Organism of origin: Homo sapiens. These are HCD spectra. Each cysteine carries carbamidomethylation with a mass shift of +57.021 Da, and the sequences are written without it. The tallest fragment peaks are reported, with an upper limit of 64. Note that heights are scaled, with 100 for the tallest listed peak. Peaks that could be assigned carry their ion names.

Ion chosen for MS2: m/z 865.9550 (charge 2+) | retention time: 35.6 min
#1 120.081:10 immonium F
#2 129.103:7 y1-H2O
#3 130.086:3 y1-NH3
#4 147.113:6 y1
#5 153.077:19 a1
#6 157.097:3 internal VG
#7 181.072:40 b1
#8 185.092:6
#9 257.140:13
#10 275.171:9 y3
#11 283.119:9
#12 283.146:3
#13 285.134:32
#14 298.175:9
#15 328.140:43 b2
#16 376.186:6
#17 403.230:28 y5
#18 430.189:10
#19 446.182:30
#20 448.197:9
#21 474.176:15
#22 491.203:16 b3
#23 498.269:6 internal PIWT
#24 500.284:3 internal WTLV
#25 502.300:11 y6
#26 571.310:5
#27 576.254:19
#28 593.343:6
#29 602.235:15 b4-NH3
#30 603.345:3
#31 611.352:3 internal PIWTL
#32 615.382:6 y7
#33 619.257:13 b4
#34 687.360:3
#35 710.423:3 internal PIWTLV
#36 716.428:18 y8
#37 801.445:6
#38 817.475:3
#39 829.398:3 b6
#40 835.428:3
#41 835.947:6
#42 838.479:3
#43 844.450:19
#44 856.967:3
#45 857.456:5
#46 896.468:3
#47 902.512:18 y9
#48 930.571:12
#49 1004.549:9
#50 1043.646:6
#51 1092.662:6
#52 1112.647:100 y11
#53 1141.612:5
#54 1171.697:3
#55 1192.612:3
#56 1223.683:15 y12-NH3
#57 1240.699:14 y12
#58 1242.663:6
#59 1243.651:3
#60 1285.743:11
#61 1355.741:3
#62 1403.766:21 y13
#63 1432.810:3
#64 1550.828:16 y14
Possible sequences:
  [Carbamyl]-HFYQPIWTLVGAGAK | confident, 99%
Calculated monoisotopic mass: 1729.8940 Da; Mass error: +0.8 ppm; Species: Homo sapiens; Order taken from the database: P5-I6, G11-A12, G13-A14
Likely interfering peptide: SPLFNQILTLQQSIK [z=2] - b2 185.092, b3 298.175, y5 603.345, y7 817.475, y9 1043.646, y10 1171.697, y11 1285.743, y12 1432.810